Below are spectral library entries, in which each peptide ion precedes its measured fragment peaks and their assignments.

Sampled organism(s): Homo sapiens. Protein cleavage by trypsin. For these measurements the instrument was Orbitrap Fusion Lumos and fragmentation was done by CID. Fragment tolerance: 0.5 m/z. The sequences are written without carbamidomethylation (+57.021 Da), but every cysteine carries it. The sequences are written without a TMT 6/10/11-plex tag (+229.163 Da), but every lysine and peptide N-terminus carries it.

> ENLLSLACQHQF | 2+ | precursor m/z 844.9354
266.1 2
276.2 3 y2-18
359.2 2 b1
376.3 2
396.2 2
431.2 7 y3
441.2 2
473.3 3 b2
485.8 2
541.3 2 y4-18
554.2 2
558.3 2 a3
586.4 6 b3
625.3 2
651.3 2
675.5 2
676.4 9
684.4 16
689.5 5
698.4 31 b10(2+)
699.4 17 b4
702.3 2
706.9 31
719.3 10 y5
748.4 10
753.8 7
762.5 100 b11(2+)
764.4 3
768.5 3 b5-18
771.4 6
778.4 3
786.4 10 b5
790.4 12 y6
799.5 2
813.1 2
822.1 5
823.3 3
825.3 2
827.2 4
828.0 3
829.3 2
835.8 4
836.4 18
881.6 6 b6-18
899.5 12 b6
903.5 4 y7
911.5 4
925.5 2
970.6 20 b7
990.5 10 y8
1038.6 2
1039.6 2
1103.5 4 y9
1130.6 13 b8
1147.7 3
1167.6 5
1230.7 2 a9
1258.7 29 b9
1330.7 3 y11
1395.7 11 b10
1428.7 4
1530.8 2
1531.8 2
1534.7 2
P(correct): 99%